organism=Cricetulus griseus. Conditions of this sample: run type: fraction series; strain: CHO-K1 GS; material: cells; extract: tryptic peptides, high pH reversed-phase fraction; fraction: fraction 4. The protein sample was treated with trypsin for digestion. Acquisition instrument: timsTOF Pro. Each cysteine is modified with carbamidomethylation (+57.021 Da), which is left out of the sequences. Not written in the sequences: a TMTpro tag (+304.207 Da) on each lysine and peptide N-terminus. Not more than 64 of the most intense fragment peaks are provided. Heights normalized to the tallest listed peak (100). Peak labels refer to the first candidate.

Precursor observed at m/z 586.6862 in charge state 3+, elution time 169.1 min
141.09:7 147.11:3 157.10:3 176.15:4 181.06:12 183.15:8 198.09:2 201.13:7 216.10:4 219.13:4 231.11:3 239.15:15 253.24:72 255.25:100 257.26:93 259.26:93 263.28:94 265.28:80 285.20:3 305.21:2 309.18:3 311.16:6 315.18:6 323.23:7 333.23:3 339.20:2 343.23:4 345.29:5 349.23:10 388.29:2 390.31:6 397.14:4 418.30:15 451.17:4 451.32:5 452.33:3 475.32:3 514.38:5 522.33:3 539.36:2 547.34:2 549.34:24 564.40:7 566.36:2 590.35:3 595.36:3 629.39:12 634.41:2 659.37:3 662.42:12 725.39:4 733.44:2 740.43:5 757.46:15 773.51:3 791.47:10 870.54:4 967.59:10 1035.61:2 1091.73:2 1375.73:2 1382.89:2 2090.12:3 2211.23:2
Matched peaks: 514.38: y4 | 629.39: y5 | 757.46: y6 | 870.54: y7 | 967.59: y8 | 418.30: b1 | 549.34: b2 | 662.42: b3 | 791.47: b4 | 740.43: y6-NH3 | 390.31: a1 | 305.21: whole tag
Likeliest peptide: LMIEPLQDILIR (prob. 0.90)
Modified residues: only the fixed ones
Elemental formula: C74[13C]7H141N17[15N]2O21S
Cleavages seen: 8 of 11
Protein match: Cullin-2 (Cul2, G3HT32)
Position in protein: 150-161
Organism: Cricetulus griseus
Neutral mass: 1757.037 Da
Order not shown by the fragments: I9-R12